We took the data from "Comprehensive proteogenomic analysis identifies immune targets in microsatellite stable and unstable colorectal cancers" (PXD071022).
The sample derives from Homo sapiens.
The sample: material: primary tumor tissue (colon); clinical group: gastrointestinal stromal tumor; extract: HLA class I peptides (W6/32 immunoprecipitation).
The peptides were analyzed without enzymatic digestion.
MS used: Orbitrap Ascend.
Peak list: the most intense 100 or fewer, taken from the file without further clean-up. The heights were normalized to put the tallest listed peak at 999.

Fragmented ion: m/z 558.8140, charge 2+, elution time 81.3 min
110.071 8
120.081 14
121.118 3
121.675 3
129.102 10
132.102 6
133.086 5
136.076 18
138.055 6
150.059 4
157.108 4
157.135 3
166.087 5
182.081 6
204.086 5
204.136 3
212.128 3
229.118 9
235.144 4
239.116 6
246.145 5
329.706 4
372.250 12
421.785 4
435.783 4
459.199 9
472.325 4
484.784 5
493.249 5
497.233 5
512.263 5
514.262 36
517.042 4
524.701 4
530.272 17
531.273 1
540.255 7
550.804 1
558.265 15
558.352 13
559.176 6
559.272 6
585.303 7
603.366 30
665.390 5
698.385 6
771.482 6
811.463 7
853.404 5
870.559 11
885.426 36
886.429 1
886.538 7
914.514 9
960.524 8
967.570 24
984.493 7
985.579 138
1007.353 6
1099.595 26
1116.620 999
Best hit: RLEDALLRM
How sure: 90%
Elemental formula: C47H85N15O14S
Calculated mass: 1115.6121 Da
Share of listed intensity explained: 69%
Protein match: Synemin (SYNM, O15061)
Location: 250-258
Protein's organism: Homo sapiens
Order not fixed by the main ion series: L2-D4
Identified fragments: 150.059 y1, 603.366 y5, 960.524 y8, 514.262 b4, 585.303 b5, 698.385 b6, 811.463 b7, 967.570 b8, 497.233 b4-17, 1116.620 precursor